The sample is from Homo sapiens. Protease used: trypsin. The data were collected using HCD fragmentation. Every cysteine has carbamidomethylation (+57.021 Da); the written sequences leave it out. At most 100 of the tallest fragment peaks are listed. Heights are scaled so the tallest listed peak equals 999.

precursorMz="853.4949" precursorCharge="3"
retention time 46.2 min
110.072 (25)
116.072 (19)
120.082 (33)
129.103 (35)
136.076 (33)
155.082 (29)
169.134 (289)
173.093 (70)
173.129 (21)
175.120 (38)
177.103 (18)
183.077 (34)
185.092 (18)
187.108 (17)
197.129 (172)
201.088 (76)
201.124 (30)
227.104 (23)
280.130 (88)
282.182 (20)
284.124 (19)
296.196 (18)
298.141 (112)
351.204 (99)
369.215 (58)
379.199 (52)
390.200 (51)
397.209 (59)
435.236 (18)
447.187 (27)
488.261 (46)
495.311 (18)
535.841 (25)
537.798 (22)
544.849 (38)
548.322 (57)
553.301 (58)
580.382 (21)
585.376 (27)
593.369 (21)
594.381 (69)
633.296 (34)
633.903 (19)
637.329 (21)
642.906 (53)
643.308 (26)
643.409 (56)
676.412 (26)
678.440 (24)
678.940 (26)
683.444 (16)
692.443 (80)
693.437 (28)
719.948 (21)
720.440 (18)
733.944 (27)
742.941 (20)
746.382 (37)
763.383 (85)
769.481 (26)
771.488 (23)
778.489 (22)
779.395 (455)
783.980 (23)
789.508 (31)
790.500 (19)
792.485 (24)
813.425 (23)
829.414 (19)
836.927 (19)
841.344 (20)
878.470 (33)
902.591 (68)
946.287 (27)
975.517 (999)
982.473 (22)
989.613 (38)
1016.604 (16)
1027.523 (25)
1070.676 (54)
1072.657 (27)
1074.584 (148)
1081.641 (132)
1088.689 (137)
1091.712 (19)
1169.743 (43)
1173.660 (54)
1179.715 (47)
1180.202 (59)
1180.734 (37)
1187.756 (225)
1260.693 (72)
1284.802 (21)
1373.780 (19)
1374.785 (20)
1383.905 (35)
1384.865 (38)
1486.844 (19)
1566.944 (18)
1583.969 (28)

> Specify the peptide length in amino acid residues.
24 residues long.

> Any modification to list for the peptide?
None.

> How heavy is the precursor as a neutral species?
2557.463 Da, the result of (m/z minus 1.00728) times 3.

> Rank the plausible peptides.
EAPVPSLHLKLLSVVPVPEGYSVK (near certain, 99%)

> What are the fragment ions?
y9 at 975.52, y7 at 779.40, PV-28 internal at 169.13, PV internal at 197.13, y10 at 1074.58, y20^2+ at 1081.64, b3 at 298.14, b3-18 at 280.13, b2 at 201.09, y12 at 1260.69, a2 at 173.09, b4 at 397.21, y5 at 553.30, a4 at 369.22, PSLHL internal at 548.32, y11 at 1173.66, b4-18 at 379.20, y7^2+ at 390.20, y22^2+ at 1179.72, y9^2+ at 488.26, y1-18 at 129.10, b2-18 at 183.08, imm. Y at 136.08, y8 at 878.47, SL internal at 201.12, b15 at 1583.97, PEGY internal at 447.19, b14-18^2+ at 733.94, PVPEGY internal at 643.31, imm. H at 110.07, b15^2+ at 792.49, b8-18 at 813.43, PE internal at 227.10, b15-17^2+ at 783.98, y10^2+ at 537.80, SL-28 internal at 173.13, b14^2+ at 742.94, y13 iso1 at 1374.79, y14 at 1486.84, y13 at 1373.78, PEG internal at 284.12, b15-17 at 1566.94, PSLH internal at 435.24, PS internal at 185.09, VVP internal at 296.20, SV internal at 187.11